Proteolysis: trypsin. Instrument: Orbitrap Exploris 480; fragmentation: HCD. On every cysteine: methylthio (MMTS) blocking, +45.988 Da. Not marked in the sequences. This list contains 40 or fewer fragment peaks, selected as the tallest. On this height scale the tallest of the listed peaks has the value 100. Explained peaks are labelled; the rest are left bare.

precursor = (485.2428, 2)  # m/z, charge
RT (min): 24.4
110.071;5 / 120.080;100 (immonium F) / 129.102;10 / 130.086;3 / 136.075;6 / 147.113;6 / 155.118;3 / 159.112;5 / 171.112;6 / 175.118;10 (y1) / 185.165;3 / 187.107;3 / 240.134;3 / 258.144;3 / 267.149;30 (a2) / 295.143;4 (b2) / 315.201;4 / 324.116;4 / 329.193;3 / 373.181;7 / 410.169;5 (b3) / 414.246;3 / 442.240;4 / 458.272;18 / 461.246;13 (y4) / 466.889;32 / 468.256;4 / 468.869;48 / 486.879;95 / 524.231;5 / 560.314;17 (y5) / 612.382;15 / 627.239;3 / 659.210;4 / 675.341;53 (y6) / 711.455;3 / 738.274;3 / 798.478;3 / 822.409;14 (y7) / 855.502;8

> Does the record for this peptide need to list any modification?
No, none to report.

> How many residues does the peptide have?
8 amino acid residues.

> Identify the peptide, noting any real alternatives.
FFDVTNAR
Confidence: 0.99

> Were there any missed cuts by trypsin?
The peptide contains none.